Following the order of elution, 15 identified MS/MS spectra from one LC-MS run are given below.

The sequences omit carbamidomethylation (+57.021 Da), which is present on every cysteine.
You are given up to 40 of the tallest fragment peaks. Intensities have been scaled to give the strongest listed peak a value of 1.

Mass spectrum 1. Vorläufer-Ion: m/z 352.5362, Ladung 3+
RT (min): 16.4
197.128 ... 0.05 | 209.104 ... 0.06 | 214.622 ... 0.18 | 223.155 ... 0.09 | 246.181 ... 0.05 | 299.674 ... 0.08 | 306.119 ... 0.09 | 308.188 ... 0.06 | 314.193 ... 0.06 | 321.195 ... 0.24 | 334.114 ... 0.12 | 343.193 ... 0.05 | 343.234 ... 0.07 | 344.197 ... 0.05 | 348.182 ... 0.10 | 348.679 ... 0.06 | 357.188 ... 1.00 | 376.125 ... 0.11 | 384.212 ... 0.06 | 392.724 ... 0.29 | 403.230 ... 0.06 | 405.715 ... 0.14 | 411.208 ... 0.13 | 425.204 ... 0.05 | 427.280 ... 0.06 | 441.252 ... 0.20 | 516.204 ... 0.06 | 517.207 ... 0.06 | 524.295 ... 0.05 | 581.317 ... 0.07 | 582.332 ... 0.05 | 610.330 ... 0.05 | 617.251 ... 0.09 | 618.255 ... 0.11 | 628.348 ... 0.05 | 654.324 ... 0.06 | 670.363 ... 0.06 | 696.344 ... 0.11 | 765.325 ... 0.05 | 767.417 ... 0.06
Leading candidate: RRDLGDPVK - 99%
Stretches of unproven order: R1-D3, L4-G5, V8-K9
Fragment matches: b6(2+) (357.188); b3(2+) (214.622); b7(2+) (405.715); b3-NH3 (411.208); b6-NH3 (696.344); b6-H2O(2+) (348.182); b5(2+) (299.674); b5-NH3 (581.317); y3 (343.234); y2 (246.181); int. PV (197.128); b4-NH3 (524.295)

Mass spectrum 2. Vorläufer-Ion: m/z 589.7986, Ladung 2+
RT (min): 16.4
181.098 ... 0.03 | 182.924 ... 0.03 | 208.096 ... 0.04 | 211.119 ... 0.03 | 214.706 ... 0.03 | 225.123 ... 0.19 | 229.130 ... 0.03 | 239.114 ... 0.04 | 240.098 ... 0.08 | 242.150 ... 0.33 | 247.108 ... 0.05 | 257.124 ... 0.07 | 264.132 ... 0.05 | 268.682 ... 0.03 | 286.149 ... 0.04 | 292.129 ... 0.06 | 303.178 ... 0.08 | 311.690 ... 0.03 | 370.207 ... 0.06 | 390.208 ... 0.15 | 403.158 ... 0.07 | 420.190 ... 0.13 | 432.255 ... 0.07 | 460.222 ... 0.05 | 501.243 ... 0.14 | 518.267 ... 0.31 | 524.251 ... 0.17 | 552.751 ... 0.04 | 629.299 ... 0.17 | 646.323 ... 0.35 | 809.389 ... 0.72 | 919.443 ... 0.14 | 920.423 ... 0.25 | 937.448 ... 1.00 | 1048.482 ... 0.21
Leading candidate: IQQYQQSGAR - 99%
Stretches of unproven order: I1-Q2, G8-R10
Fragment matches: y8 (937.448); y7 (809.389); y6 (646.323); b2 (242.150); y5 (518.267); y8-NH3 (920.423); y9-NH3 (1048.482); b2-NH3 (225.123); y9-H2O(2+) (524.251); y6-NH3 (629.299); y4 (390.208); y5-NH3 (501.243); y8-H2O (919.443); int. QQY (420.190); y3 (303.178); int. QQ (257.124); int. QY (292.129); b3 (370.207); y8-H2O(2+) (460.222); int. QY-CO (264.132); y3-NH3 (286.149); y2-NH3 (229.130)

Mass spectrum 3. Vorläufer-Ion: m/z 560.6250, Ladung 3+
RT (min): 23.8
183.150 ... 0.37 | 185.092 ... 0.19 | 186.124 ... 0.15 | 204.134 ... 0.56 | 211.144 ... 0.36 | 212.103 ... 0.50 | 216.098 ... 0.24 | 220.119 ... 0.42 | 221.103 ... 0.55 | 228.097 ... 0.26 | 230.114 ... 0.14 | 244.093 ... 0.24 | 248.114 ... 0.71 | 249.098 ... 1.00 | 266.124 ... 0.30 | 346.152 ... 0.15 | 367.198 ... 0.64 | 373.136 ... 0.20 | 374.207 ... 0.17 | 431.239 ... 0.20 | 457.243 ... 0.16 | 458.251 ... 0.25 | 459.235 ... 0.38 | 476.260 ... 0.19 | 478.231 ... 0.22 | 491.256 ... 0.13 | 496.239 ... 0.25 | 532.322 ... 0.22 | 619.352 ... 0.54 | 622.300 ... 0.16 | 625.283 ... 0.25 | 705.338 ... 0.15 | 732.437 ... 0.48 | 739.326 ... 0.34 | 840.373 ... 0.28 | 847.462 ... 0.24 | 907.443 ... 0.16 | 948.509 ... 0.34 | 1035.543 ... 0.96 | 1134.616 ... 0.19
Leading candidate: ASAAGSTVSTDLSASARK - 90%
Stretches of unproven order: A1-A3, A4-T7, A14-K18
Fragment matches: y10 (1035.543); y6 (619.352); b3-H2O (212.103); y7 (732.437); y9 (948.509); int. AGS (216.098); y8 (847.462); y5 (532.322); y11 (1134.616); b3 (230.114)

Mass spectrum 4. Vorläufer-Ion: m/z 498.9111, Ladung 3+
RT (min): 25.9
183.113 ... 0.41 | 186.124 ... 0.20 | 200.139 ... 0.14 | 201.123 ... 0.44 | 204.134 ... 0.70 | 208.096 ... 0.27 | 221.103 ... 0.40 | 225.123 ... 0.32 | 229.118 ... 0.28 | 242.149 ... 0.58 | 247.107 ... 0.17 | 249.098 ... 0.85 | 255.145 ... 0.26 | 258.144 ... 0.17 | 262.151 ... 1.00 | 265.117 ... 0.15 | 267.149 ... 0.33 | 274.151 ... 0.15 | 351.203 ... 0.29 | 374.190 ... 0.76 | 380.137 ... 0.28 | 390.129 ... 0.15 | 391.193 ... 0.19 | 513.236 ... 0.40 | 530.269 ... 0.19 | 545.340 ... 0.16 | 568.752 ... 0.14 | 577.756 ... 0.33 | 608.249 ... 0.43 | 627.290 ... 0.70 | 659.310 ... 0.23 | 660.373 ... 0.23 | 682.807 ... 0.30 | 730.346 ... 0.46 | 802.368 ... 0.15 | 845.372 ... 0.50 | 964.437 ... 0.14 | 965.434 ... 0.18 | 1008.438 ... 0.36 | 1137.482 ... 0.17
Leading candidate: LQVEYDAERESR - 99%
Stretches of unproven order: L1-Q2, Y5-D6, A7-E8, S11-R12
Fragment matches: y2 (262.151); y6(2+) (374.190); y10(2+) (627.290); b2 (242.149); y7-NH3 (845.372); b6-H2O (730.346); int. VE-CO (201.123); y8(2+) (513.236); y8-NH3 (1008.438); y9(2+) (577.756); b2-NH3 (225.123); y11-NH3(2+) (682.807); int. VE (229.118); y5-NH3 (659.310); y4-NH3 (530.269); y3 (391.193); y9-NH3 (1137.482); y4(2+) (274.151); y9-H2O(2+) (568.752)

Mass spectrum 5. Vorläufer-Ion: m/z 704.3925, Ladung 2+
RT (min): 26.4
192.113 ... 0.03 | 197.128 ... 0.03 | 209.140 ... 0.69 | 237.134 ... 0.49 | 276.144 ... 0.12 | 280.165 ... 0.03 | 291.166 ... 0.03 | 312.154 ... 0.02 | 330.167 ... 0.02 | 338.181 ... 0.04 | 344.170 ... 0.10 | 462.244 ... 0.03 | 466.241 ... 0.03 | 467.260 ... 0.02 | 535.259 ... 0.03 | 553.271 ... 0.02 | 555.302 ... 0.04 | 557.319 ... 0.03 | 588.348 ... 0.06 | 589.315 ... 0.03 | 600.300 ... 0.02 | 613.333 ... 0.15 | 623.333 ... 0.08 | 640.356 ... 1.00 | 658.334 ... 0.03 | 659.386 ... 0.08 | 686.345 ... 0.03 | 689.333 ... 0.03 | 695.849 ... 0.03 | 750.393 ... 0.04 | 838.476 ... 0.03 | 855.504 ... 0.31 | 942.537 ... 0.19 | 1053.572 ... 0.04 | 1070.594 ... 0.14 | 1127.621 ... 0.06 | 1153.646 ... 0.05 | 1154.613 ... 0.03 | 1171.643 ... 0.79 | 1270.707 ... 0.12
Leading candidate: HVTQSPVAGAALTR - 99%
Stretches of unproven order: P6-V7, G9-R14
Fragment matches: y12 (1171.643); a2 (209.140); b2 (237.134); y9 (855.504); y10 (942.537); y11 (1070.594); y13 (1270.707); y7 (659.386); y6 (588.348); y11-NH3 (1053.572); b3 (338.181); b5-H2O (535.259); b4 (466.241); int. PV (197.128); y9-NH3 (838.476); y12-NH3 (1154.613); b5 (553.271); int. PVAGAA (467.260)

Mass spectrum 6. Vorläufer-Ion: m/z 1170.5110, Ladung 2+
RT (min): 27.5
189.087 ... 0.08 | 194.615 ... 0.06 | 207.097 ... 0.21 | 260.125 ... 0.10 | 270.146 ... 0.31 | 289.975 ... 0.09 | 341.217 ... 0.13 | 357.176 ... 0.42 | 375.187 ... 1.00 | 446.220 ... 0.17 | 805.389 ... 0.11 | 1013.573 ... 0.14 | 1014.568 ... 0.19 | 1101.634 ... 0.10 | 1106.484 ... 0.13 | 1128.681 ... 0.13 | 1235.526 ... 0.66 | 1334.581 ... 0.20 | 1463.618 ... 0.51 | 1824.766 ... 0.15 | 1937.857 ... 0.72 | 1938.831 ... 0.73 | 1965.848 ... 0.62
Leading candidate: METERESAATEVEGSSEAAPATS - 90%
Stretches of unproven order: M1-T10, G14-A18, P20-A21, T22-S23
Fragment matches: y4 (375.187); b11 (1235.526); b19 (1965.848); b13 (1463.618); y4-H2O (357.176); int. PAT (270.146); y2 (207.097); b12 (1334.581); y5 (446.220); b10 (1106.484); y3-H2O (260.125); y2-H2O (189.087)

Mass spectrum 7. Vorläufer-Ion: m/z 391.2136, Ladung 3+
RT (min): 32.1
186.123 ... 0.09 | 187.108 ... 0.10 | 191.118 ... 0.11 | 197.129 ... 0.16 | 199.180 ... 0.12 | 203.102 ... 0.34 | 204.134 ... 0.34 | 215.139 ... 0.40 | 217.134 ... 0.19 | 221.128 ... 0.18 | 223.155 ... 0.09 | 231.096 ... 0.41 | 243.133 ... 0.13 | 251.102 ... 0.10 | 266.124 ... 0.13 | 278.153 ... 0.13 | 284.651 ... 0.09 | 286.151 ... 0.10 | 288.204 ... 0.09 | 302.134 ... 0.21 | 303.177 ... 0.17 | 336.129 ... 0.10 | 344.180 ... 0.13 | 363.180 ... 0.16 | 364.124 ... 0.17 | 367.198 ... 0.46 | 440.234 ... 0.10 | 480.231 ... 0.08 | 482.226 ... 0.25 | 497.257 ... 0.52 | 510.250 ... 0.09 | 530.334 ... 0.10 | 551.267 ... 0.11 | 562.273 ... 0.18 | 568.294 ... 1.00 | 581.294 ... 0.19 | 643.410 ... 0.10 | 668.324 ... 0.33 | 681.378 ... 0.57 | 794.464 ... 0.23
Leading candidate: FTELLAGHQR - 99%
Stretches of unproven order: F1-E3, Q9-R10
Fragment matches: y5 (568.294); y6 (681.378); y4 (497.257); y7 (794.464); a2 (221.128); y2 (303.177); int. AGH (266.124); int. TEL (344.180); y5-NH3 (551.267); y2-NH3 (286.151); y3 (440.234); y5(2+) (284.651); y4-NH3 (480.231)

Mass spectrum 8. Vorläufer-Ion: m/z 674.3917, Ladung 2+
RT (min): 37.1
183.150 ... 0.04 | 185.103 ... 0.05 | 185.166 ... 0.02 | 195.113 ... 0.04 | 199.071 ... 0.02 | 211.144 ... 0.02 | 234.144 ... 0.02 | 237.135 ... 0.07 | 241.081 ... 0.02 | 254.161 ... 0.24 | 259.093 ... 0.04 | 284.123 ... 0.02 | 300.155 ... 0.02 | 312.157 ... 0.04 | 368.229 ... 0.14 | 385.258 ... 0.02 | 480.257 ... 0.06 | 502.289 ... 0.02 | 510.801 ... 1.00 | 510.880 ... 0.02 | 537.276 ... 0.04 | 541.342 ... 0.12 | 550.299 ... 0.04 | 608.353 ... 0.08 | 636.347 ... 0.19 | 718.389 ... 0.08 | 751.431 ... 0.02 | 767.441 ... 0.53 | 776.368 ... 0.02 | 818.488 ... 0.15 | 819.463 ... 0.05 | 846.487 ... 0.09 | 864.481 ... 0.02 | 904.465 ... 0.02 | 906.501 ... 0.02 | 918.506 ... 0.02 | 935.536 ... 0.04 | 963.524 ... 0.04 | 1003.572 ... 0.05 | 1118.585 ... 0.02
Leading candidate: VLDPRPEGVPLR - 90%
Stretches of unproven order: V1-D3, P4-R5, P6-E7, G8-V9, P10-R12
Fragment matches: y9(2+) (510.801); y7 (767.441); int. PR (254.161); int. PRPEGV (636.347); y3-NH3 (368.229); y5 (541.342); int. PRPE (480.257); y9-NH3 (1003.572); int. PRPEG (537.276); int. PL-CO (183.150); a9 (935.536); b9 (963.524); y9-NH3(2+) (502.289); a2 (185.166); y3 (385.258); y10-NH3 (1118.585); int. PL (211.144); int. PEG (284.123)

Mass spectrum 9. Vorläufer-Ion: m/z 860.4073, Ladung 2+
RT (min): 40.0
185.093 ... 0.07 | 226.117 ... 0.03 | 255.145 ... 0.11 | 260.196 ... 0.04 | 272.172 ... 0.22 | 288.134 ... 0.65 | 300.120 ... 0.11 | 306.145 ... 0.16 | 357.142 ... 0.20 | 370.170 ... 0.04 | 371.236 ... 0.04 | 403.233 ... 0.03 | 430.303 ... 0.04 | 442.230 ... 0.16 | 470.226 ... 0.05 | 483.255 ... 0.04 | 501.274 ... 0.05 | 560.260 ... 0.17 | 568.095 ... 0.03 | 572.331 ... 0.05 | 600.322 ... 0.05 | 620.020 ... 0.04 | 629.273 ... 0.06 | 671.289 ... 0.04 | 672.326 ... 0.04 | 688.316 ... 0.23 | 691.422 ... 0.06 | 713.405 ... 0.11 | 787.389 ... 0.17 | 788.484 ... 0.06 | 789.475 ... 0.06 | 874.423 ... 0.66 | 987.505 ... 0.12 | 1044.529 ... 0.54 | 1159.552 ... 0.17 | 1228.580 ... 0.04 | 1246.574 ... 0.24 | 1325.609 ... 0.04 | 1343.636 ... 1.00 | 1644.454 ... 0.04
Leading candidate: ASFAPSDGISVQCQPR - 99%
Stretches of unproven order: A1-F3, C13-Q14, P15-R16
Fragment matches: y12 (1343.636); y7 (874.423); b3-H2O (288.134); y9 (1044.529); y11 (1246.574); y5 (688.316); y2 (272.172); int. PSDG (357.142); y6 (787.389); y4 (560.260); y10 (1159.552); b3 (306.145); y8 (987.505); int. PSD (300.120); y2-NH3 (255.145); int. PS (185.093); int. PSDGI (470.226); y12(2+) (672.326); y5-NH3 (671.289); y11-H2O (1228.580); int. QP (226.117)

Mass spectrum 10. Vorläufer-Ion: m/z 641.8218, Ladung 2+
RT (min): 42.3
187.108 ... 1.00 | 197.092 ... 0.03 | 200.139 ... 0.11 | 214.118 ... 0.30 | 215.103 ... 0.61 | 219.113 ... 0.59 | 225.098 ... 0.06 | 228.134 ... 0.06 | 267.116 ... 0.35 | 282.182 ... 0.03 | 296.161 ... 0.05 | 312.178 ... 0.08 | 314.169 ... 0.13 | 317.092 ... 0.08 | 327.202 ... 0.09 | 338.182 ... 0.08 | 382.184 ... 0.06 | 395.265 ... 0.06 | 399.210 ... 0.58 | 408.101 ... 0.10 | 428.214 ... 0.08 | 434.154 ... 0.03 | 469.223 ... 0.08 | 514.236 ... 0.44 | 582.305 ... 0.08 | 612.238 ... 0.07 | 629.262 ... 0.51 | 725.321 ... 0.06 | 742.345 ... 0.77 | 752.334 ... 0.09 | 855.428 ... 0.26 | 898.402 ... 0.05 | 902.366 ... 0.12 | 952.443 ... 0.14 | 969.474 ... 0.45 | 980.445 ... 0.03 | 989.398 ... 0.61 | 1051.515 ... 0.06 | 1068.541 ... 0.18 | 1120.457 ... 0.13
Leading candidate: DVVNLIDDSHR - 99%
Stretches of unproven order: D1-V2, H10-R11
Fragment matches: a2 (187.108); y6 (742.345); b2 (215.103); y3 (399.210); y5 (629.262); y8 (969.474); y4 (514.236); int. VN (214.118); y7 (855.428); y9 (1068.541); y8-NH3 (952.443); b3 (314.169); int. NL-CO (200.139); int. VNL (327.202); b4 (428.214); y2 (312.178); y5-NH3 (612.238); y6-NH3 (725.321); int. SH (225.098); int. NL (228.134); y3-NH3 (382.184); y9-NH3 (1051.515); b3-H2O (296.161); b2-H2O (197.092)
Another precursor seems to contribute: YMSCCLMYR [z=2] - y2 (338.182); y3 (469.223); y4 (582.305); y6 (902.366); y7 (989.398)

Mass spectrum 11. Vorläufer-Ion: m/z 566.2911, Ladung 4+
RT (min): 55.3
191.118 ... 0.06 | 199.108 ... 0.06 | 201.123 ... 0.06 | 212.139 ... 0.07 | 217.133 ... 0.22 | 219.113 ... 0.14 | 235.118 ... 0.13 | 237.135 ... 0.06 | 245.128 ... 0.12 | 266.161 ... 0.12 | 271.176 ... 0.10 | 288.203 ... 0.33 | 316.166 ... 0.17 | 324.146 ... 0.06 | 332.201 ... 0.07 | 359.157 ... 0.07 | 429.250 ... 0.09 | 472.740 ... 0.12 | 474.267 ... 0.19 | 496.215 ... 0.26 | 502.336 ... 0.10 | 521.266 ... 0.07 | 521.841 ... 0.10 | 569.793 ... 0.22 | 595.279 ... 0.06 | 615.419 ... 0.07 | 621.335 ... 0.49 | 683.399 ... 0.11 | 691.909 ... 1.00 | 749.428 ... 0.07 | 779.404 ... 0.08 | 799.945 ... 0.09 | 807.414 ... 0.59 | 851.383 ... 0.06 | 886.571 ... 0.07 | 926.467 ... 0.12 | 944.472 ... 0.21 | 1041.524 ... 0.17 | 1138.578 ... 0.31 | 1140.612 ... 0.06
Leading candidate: TPFALVHKDDPPHWFGELR - 90%
Stretches of unproven order: T1-P2, F3-D10, G16-E17, L18-R19
Fragment matches: y6 (807.414); y5 (621.335); y2 (288.203); y9 (1138.578); int. HKDD (496.215); y9(2+) (569.793); int. PF-CO (217.133); y7 (944.472); y4 (474.267); y8 (1041.524); int. PFA (316.166); int. FA (219.113); int. PH (235.118); y7(2+) (472.740); int. PF (245.128); y7-H2O (926.467); int. HK (266.161); y2-NH3 (271.176); int. PFAL (429.250); y8(2+) (521.266); int. KDD (359.157); int. VH (237.135); b2 (199.108); int. FA-CO (191.118); int. HW (324.146)

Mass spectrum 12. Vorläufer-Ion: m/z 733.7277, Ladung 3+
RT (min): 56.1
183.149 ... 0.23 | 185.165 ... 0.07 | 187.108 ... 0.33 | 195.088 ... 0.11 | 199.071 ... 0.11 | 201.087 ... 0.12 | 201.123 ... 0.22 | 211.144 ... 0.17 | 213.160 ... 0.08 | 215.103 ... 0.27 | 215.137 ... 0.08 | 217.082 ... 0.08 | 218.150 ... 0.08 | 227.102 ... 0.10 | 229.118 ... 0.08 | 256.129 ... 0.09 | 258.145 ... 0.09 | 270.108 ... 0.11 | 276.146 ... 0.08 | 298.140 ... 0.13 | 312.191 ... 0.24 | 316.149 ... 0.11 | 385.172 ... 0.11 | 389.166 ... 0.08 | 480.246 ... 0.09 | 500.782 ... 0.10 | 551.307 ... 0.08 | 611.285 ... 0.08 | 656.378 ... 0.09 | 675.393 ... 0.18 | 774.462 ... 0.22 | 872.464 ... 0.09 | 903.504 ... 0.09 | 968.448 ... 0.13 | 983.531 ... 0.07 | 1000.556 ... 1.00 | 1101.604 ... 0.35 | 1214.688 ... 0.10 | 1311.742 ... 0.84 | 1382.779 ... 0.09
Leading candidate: VDISSVDTAPITPEVFQRPK - 90%
Stretches of unproven order: V1-D2, I3-T8, F16-K20
Fragment matches: y8 (1000.556); y11 (1311.742); y9 (1101.604); a2 (187.108); b2 (215.103); int. PIT (312.191); int. PI-CO (183.149); y6 (774.462); int. IS (201.123); y5 (675.393); int. PI (211.144); int. DIS-H2O (298.140); int. DIS (316.149); int. DTAP (385.172); int. DT-H2O (199.071); y10 (1214.688); int. PE (227.102); y8(2+) (500.782); y7 (903.504); y12 (1382.779); y11(2+) (656.378); y9(2+) (551.307); int. IT (215.137); int. SSVD (389.166); int. DT (217.082); int. DI (229.118); y8-NH3 (983.531)

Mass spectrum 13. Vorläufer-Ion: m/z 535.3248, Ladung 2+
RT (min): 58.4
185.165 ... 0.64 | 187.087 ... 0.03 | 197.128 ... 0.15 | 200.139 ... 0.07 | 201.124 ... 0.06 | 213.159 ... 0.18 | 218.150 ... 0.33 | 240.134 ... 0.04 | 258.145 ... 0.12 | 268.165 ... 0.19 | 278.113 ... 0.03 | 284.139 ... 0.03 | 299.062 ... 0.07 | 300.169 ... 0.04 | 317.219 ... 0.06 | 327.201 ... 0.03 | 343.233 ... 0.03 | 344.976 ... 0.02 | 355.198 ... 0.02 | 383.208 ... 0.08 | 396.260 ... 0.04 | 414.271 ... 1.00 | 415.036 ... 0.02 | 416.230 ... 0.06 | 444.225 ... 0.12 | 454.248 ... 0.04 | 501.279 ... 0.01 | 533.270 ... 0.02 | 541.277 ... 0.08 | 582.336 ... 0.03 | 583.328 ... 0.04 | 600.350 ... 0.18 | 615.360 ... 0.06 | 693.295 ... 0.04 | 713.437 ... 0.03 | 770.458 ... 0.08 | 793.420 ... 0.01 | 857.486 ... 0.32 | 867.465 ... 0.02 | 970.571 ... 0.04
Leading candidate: VLSGLWPVAK - 99%
Stretches of unproven order: A9-K10
Fragment matches: y4 (414.271); a2 (185.165); y2 (218.150); y8 (857.486); int. PVA (268.165); b2 (213.159); y5 (600.350); int. PV (197.128); int. SGLW (444.225); int. LSG (258.145); int. WPV (383.208); y7 (770.458); y2-H2O (200.139); y2-NH3 (201.124); y3 (317.219); y9 (970.571); y5-NH3 (583.328); y4-H2O (396.260); int. LW (300.169); int. LSG-H2O (240.134); int. WP (284.139); y6 (713.437)

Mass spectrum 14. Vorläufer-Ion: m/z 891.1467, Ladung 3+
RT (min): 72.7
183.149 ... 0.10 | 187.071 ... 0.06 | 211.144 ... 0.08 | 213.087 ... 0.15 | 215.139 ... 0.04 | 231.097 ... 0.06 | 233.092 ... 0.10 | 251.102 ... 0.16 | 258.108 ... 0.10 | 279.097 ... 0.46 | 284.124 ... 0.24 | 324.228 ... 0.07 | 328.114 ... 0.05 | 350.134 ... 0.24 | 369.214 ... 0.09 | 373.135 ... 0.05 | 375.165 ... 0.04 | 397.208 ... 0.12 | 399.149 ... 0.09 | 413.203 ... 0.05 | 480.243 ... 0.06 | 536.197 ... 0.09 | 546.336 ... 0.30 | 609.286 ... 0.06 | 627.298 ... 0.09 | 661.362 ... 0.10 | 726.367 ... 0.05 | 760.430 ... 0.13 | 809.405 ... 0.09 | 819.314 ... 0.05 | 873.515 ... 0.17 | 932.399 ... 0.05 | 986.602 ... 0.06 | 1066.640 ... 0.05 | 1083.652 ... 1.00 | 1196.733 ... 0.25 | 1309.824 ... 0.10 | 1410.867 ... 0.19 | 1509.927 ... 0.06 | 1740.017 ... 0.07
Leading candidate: YDAADPDAITEVTILPILVDSVGKR - 99%
Stretches of unproven order: Y1-D2, A4-D5, P6-A8, T10-E11, S21-R25
Fragment matches: y10 (1083.652); b2 (279.097); y5 (546.336); y11 (1196.733); b3 (350.134); int. ADP (284.124); y13 (1410.867); y8 (873.515); a2 (251.102); int. DP (213.087); y7 (760.430); int. PDAI (397.208); int. DAA (258.108); y6 (661.362); int. LP-CO (183.149); y12 (1309.824); int. PDAITE (627.298); int. ADPD (399.149); b5 (536.197); int. LP (211.144); y16 (1740.017); int. ILP (324.228); int. DA (187.071); y9 (986.602); y14 (1509.927); int. TE (231.097); int. DAAD (373.135); b8 (819.314); b9 (932.399); int. DPD (328.114); int. IT (215.139)

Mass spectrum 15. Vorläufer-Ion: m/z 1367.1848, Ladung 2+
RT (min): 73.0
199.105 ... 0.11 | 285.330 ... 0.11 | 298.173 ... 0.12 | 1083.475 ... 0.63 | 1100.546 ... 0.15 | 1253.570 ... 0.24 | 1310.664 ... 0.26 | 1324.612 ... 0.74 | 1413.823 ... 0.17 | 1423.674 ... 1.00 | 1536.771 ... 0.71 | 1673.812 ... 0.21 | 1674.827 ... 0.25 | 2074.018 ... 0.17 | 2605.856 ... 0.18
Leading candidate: LTTPTFGDLNHLVAAVMSGVTCCLR - 90%
Stretches of unproven order: L1-N10, A15-V16, M17-R25
Fragment matches: y13 (1423.674); y12 (1324.612); y14 (1536.771); y9 (1083.475); b12 (1310.664); y15+i (1674.827); y11 (1253.570); y15 (1673.812); b3-H2O (298.173); int. TP (199.105)

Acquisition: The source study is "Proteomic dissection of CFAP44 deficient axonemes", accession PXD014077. Species: Leishmania mexicana MHOM/GT/2001/U1103. Sample conditions: strain: MHOM/GT/2001/U1103 Cas9 T7; material: flagellar skeletons (axonemes) of promastigotes; genotype: parental (Cas9 T7); extract: detergent- and salt-insoluble flagellar skeleton fraction. Protein digestion was performed with trypsin. Instrument = Q Exactive; fragmentation = HCD.